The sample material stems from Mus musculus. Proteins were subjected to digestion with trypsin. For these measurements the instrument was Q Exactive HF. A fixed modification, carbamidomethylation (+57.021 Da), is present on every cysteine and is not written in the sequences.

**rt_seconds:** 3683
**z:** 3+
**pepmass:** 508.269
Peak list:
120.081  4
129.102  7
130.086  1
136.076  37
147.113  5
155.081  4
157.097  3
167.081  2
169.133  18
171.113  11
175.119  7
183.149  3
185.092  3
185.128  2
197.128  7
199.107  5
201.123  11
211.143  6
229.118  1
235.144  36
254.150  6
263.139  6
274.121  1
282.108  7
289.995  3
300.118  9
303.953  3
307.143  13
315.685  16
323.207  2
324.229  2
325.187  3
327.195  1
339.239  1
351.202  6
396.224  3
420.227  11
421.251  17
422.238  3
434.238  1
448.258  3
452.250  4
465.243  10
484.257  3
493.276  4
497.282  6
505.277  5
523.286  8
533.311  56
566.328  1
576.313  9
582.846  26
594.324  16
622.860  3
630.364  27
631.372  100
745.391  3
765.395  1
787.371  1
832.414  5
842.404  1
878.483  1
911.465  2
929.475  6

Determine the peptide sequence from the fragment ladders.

Precursor record: m/z 508.269 | charge 3+ | neutral mass 1521.785 Da.

Here is the y series, read from the C-terminus and starting from water plus a proton (19.018):
y1 147.113: +128.095 = K
y2 307.143: +160.030 = C(+57.02)
y3 420.227: +113.084 = L/I
y4 533.311: +113.084 = L/I
y5 630.364: +97.053 = P
y6 745.391: +115.027 = D
y7 832.414: +87.023 = S
y8 929.475: +97.061 = P
MH+ exceeds the last y ion by 593.32, corresponding to residues left unassigned

b series, read from the N-terminus, beginning at a proton (1.007):
b2 199.107: +198.100 = tentatively P + T, order unknown
b ion 452.250: +253.143 = tentatively P + R, order unknown
b ion 523.286: +71.036 = A
b ion 594.324: +71.038 = A

What the steps support is {198.100}{253.143}AAPSDPLLCK; they leave the rest open. L stands for leucine or isoleucine, which have the same mass.

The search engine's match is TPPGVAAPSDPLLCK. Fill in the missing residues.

TP weighs 198.100, for the gap of 198.100.
PGV weighs 253.143, for the gap of 253.143.
The whole peptide comes to 1521.786 Da, against 1521.785 measured.

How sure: 0.99
Assignments: {"533.311": "y4", "630.364": "y5", "594.324": "b7", "315.685": "y5++", "307.143": "y2", "171.113": "a2", "420.227": "y3", "465.243": "y8++", "300.118": "internal PSD", "576.313": "b7-H2O", "523.286": "b6", "282.108": "internal PSD-H2O", "129.102": "y1-H2O", "351.202": "internal PPGV", "254.150": "internal PGV", "929.475": "y8", "832.414": "y7", "147.113": "y1", "199.107": "b2", "505.277": "b6-H2O", "452.250": "b5", "493.276": "internal PPGVAA", "422.238": "internal PPGVA", "745.391": "y6", "396.224": "internal PGVAA", "325.187": "internal PGVA", "484.257": "internal PLLC", "324.229": "internal PLL", "911.465": "y8-H2O", "566.328": "a7", "130.086": "y1-NH3", "434.238": "b5-H2O"}